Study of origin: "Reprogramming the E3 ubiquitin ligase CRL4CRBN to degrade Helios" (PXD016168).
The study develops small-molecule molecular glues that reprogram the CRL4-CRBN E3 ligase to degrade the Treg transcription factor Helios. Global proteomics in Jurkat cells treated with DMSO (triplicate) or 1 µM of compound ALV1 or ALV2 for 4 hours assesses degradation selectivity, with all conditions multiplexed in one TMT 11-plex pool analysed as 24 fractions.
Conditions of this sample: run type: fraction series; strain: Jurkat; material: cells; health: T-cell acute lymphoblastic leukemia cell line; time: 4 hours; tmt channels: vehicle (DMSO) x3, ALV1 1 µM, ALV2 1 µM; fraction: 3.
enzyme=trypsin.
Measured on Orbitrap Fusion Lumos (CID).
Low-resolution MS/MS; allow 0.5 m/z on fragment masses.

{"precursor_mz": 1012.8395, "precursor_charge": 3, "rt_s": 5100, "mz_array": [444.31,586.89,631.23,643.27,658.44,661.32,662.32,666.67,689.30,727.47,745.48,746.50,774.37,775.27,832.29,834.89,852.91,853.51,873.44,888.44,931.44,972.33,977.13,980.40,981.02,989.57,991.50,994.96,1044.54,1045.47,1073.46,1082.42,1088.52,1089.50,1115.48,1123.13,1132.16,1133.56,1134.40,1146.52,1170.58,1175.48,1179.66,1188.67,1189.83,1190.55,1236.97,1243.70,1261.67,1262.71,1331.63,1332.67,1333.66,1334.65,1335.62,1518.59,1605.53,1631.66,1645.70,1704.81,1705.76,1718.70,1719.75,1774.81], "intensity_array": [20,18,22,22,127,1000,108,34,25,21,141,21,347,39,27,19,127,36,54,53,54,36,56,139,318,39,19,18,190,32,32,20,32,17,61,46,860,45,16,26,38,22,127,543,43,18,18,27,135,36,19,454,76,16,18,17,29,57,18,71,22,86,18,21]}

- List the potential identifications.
  (tmt)-ITTLSPM(ox)GSGAAPSEESSSQVLPSSSQR, probability 0.99

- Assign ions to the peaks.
  b2+ 444.31, y6-H2O+ 643.27, b4+ 658.44, y6+ 661.32, y6+ isotope 662.32, b5-H2O+ 727.47, b5+ 745.48, b5+ isotope 746.50, y7+ 774.37, y7+ isotope 775.27, y16++ 852.91, y8+ 873.44, b17++ 931.44, b7+ 989.57, b20-H2O++ 1073.46, y10+ 1088.52, y10+ isotope 1089.50, b21-H2O++ 1123.13, b21++ 1132.16, b9+ 1133.56, b9+ isotope 1134.40, y23++ 1146.52, y11+ 1175.48, b22-H2O++ 1179.66, b22++ 1188.67, b11-H2O+ 1243.70, b11+ 1261.67, b12+ 1332.67, b12+ isotope 1333.66, y16+ 1704.81, y16+ isotope 1705.76, b16+ 1774.81

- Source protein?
  KAT8 regulatory NSL complex subunit 3 (KANSL3, Q9P2N6), residues 872 to 899.